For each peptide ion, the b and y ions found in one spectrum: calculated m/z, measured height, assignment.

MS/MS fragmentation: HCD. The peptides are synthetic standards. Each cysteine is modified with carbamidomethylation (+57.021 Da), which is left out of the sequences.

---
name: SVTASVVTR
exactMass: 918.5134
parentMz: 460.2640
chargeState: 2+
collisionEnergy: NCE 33
moz: [175.119, 187.108, 276.167, 288.155, 359.193, 375.235, 474.303, 561.336, 632.373, 733.420]
RelativeIntensity: [5.0, 24.0, 3.0, 5.0, 2.0, 11.0, 10.0, 47.0, 30.0, 100.0]
ann: ["y1", "b2", "y2", "b3", "b4", "y3", "y4", "y5", "y6", "y7"]

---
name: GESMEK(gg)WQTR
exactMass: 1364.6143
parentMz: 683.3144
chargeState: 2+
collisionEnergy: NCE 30
moz: [175.119, 187.071, 274.103, 276.167, 404.225, 416.725, 481.246, 546.766, 590.305, 654.804, 776.324, 832.442, 961.485, 1092.526, 1179.557]
RelativeIntensity: [13.0, 27.0, 26.0, 25.0, 34.0, 7.0, 7.0, 16.0, 100.0, 16.0, 9.0, 57.0, 70.0, 18.0, 26.0]
ann: ["y1", "b2", "b3", "y2", "y3", "y5++", "y6++", "y7++", "y4", "y9++", "b6", "y5", "y6", "y7", "y8"]

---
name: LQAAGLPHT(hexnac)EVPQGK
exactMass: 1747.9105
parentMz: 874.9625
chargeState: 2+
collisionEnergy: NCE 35
moz: [147.113, 204.134, 242.150, 313.187, 429.246, 441.246, 528.314, 1545.791]
RelativeIntensity: [5.0, 21.0, 60.0, 30.0, 100.0, 6.0, 11.0, 21.0]
ann: ["y1", "y2", "b2", "b3", "y4", "b5", "y5", "b13"]

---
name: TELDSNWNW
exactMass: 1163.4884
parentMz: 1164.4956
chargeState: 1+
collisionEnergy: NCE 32
moz: [205.097, 231.098, 319.140, 344.182, 459.209, 505.219, 546.241, 619.262, 660.284, 846.363, 960.406]
RelativeIntensity: [5.0, 100.0, 24.0, 25.0, 37.0, 5.0, 16.0, 2.0, 13.0, 24.0, 2.0]
ann: ["y1", "b2", "y2", "b3", "b4", "y3", "b5", "y4", "b6", "b7", "b8"]

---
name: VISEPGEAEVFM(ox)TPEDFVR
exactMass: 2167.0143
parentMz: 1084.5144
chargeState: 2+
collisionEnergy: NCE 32
moz: [175.119, 213.160, 274.187, 300.192, 421.256, 429.234, 536.283, 665.325, 762.378, 783.388, 863.426, 870.401, 912.431, 978.438, 1010.461, 1157.530, 1256.598, 1385.641, 1456.678, 1503.704, 1585.720, 1642.742, 1739.795, 1955.869]
RelativeIntensity: [24.0, 67.0, 8.0, 34.0, 50.0, 6.0, 16.0, 5.0, 100.0, 4.0, 54.0, 78.0, 5.0, 6.0, 37.0, 83.0, 40.0, 28.0, 25.0, 2.0, 4.0, 8.0, 36.0, 3.0]
ann: ["y1", "b2", "y2", "b3", "y3", "b4", "y4", "y5", "y6", "b8", "y7", "y15++", "b9", "y17++", "y8", "y9", "y10", "y11", "y12", "b14", "y13", "y14", "y15", "y17"]

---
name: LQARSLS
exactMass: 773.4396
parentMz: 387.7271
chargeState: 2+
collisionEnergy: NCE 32
moz: [106.050, 219.134, 242.150, 278.664, 462.267, 469.288, 533.304, 556.320, 661.363, 669.404]
RelativeIntensity: [10.0, 1.0, 8.0, 2.0, 6.0, 2.0, 100.0, 11.0, 68.0, 2.0]
ann: ["y1", "y2", "b2", "b5++", "y4", "b4", "y5", "b5", "y6", "b6"]